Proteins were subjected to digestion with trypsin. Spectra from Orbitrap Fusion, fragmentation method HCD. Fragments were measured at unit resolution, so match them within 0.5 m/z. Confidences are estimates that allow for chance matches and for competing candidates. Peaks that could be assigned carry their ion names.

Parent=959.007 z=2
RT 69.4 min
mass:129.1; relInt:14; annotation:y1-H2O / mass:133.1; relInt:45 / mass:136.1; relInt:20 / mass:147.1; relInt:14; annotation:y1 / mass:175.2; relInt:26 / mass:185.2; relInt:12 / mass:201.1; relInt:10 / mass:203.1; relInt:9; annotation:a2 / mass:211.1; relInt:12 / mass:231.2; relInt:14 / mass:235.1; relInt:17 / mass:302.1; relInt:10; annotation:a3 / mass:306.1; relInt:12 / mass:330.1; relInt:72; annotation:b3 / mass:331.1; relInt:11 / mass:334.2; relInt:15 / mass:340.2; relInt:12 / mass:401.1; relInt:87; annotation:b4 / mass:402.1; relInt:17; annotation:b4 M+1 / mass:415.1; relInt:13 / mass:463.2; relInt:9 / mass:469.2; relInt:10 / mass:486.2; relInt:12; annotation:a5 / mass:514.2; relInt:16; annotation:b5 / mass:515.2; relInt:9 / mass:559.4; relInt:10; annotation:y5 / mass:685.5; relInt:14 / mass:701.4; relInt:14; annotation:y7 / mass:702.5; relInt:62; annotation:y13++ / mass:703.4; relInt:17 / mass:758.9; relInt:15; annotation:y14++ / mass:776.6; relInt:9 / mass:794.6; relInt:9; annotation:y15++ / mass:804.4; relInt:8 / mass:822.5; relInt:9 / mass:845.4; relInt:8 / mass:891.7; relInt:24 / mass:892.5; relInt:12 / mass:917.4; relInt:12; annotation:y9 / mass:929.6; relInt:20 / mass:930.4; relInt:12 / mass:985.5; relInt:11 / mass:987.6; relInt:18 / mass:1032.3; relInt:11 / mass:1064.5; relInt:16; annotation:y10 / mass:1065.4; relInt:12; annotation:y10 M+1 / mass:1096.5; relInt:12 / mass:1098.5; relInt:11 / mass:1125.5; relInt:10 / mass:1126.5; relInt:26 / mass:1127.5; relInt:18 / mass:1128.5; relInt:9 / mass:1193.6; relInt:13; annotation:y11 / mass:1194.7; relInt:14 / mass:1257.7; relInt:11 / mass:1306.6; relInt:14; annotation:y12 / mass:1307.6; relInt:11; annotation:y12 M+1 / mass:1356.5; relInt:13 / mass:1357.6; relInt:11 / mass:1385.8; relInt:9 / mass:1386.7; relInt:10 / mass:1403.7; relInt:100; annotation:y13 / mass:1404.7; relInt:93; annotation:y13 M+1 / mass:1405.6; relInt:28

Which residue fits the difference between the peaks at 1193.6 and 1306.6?
Spacing 113.0 -> leucine or isoleucine (L/I), residue mass 113.1.

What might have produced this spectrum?
DDVALPLEFTDAAANKVK
Confidence: 90%

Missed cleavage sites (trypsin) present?
missed=1; after K16.

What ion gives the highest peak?
You are looking at y13 at m/z 1403.7, which corresponds to the last 13 residues (PLEFTDAAANKVK), charge 1+.

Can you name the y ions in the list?
y1, y5, y7, y9, y10, y11, y12, y13, y14 and y15.

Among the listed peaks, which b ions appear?
b3, b4 and b5.